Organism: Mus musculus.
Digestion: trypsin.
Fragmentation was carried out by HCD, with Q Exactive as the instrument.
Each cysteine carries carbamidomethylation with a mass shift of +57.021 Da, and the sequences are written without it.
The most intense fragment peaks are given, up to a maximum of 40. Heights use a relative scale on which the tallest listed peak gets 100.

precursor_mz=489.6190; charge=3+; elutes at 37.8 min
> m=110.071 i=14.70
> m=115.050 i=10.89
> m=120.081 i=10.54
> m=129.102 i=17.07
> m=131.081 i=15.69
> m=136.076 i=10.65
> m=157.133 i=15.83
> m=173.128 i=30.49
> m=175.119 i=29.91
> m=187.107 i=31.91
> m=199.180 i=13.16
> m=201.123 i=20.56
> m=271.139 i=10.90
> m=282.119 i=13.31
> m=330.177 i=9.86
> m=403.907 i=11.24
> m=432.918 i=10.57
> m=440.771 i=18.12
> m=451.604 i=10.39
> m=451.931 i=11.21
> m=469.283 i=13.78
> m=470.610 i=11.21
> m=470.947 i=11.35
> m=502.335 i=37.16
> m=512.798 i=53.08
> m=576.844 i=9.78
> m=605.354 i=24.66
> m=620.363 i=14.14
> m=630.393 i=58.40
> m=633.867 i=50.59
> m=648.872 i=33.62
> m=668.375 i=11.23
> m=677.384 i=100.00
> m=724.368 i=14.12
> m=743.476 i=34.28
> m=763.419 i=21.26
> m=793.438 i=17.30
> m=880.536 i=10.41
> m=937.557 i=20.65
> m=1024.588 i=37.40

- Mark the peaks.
  677.384 y11^2 | 630.393 y5 | 512.798 y9^2 | 633.867 y10^2 | 1024.588 y9 | 502.335 y4 | 743.476 y6 | 173.128 a2 | 175.119 y1 | 937.557 y8 | 201.123 b2 | 440.771 y7^2 | 110.071 immonium H | 724.368 b6 | 469.283 y8^2 | 282.119 internal SGH | 668.375 y11-H2O^2 | 880.536 y7 | 330.177 internal SK[+114.0429]

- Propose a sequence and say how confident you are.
  1. LSK[+114.0429]SGHIQTLLR, probability 99%

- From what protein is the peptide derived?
  Transmembrane emp24 domain-containing protein 5 (Tmed5, Q9CXE7), residues 167 to 178.

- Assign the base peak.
  m/z 677.384 = y11^2; the last 11 residues (SKSGHIQTLLR), charge 2+.

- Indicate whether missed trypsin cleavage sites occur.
  No, none.